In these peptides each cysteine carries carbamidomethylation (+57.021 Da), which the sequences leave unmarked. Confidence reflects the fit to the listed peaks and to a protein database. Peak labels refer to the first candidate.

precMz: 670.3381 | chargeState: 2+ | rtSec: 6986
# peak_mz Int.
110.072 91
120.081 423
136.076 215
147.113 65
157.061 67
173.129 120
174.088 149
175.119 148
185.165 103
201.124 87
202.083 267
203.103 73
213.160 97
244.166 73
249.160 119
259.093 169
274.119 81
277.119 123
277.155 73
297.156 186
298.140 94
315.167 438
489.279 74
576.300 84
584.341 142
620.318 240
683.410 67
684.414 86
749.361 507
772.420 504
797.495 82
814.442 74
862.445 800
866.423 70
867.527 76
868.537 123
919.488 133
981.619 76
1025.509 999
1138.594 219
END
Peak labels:
mz,ion
175.12,y1
489.28,y4
620.32,y5
749.36,y6
862.45,y7
1025.51,y8
1138.59,y9
202.08,b2
315.17,b3
297.16,b3-18
298.14,b3-17
174.09,a2
173.13,internal SL-28
201.12,internal SL
249.16,internal LY-28
277.16,internal LY
136.08,Imm-Y
Plausible peptides: {"NSLYLQ[+0.9840]MNSLR": "99%"}
Modifications: deamidation on Q6
Calculated monoisotopic mass: 1338.6602 Da
Explained intensity: 62%
Cleavages seen: 7 of 10
Observed mass: 1338.662 Da
Order not fixed by the main ion series: N1-S2, N8-L10

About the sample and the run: The specimen is from Homo sapiens. Conditions of this sample: material: stimulated saliva; extract: LysC and trypsin digest; method: nano-LC C18 reversed phase, Q Exactive HF, top12 DDA HCD. Cleaved with trypsin. How were the ions fragmented? By HCD.